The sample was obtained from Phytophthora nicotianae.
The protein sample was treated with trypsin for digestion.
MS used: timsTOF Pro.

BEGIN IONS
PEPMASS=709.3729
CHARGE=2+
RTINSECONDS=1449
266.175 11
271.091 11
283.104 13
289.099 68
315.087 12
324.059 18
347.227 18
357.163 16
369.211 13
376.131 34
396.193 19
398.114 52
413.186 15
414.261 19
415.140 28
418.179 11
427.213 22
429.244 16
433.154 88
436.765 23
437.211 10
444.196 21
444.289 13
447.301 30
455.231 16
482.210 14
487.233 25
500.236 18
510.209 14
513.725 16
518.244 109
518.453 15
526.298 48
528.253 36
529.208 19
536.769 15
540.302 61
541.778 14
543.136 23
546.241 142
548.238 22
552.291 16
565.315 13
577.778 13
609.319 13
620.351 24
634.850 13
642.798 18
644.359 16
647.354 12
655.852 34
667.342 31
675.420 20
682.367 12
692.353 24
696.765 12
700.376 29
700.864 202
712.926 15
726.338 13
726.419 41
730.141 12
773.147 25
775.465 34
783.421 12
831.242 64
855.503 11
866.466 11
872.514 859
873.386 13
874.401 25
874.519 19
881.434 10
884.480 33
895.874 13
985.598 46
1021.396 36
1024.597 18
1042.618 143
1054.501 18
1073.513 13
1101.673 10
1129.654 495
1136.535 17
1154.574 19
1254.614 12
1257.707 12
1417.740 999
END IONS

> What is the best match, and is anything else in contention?
C[Carbamidomethyl]QSGLPTQ[Deamidated]VVTVK (confidence 0.98)

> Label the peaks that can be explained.
| m/z | ion |
|---|---|
| 1417.74 | prec |
| 872.51 | y(8) |
| 1129.65 | y(11) |
| 700.86 | prec-NH3++ |
| 1042.62 | y(10) |
| 546.24 | b(5) |
| 518.24 | a(5) |
| 433.15 | b(4) |
| 289.10 | b(2) |
| 985.60 | y(9) |
| 376.13 | b(3) |
| 775.47 | y(7) |
| 700.38 | prec-H2O++ |
| 415.14 | b(4)-H2O |
| 620.35 | y(12)-H2O++ |
| 436.77 | y(8)++ |
| 1154.57 | b(11)-H2O |
| 529.21 | b(5)-NH3 |
| 347.23 | y(3) |
| 1024.60 | y(10)-H2O |
| 1054.50 | b(10)-NH3 |
| 726.34 | b(7)-H2O |
| 873.39 | b(8) |
| 1257.71 | y(12) |
| 1254.61 | b(12)-NH3 |
| 271.09 | b(2)-H2O |
| 855.50 | y(8)-NH3 |

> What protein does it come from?
Uncharacterized protein (AM587_10004340, A0A0W8CW84), residues 2322 to 2334 (other genes whose proteins hold it: 2).

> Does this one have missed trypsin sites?
Zero.

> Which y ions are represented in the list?
y3, y7, y8, y9, y10, y11 and y12.

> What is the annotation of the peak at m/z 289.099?
Peak m/z 289.099 -> b(2): the first 2 residues (CQ), charge 1+.